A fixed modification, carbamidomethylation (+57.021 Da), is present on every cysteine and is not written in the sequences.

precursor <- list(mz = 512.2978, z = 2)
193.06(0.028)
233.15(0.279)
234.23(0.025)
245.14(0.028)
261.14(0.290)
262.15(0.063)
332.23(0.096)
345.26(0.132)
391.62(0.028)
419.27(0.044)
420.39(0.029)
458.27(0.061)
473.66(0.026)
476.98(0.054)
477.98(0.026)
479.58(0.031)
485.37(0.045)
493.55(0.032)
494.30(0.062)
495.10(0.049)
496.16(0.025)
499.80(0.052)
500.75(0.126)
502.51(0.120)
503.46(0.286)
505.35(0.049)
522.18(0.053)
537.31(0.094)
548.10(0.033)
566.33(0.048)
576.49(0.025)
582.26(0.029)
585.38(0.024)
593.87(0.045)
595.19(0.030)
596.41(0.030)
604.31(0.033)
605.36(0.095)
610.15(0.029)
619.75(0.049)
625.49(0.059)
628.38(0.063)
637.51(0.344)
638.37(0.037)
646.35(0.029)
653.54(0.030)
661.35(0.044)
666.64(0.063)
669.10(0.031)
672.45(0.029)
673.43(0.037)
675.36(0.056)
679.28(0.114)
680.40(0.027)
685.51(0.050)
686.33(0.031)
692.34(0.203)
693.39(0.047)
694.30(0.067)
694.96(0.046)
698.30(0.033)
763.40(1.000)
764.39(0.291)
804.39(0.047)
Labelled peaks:
345.26	y3 +PTK
458.27	y4 +I
605.36	y5 +F
692.34	y6 +S
763.40	y7 +A
261.14	b2 +FL
332.23	b3 +A
419.27	b4 +S
566.33	b5 +F
679.28	b6 +I
675.36	y6-NH3
661.35	b6-H2O
233.15	a2
503.46	prec-H2O^2
680.40	b6 M+1
693.39	y6 M+1
764.39	y7 M+1
Likeliest peptide: FLASFIPTK (confidence 99%)
Elemental formula: C51H78N10O12
Calculated mass: 1022.5801 Da
Error: +1.0 ppm
Explained intensity: 57%
Backbone bonds with an ion: 5 of 8
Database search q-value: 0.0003
Precursor neutral mass: 1022.581 Da

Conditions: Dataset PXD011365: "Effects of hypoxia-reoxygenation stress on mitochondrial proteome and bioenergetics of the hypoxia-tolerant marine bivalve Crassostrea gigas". The sample was prepared from Magallana gigas. The sample was digested using trypsin. These are CID spectra. Fragments were measured at unit resolution, so match them within 0.5 m/z.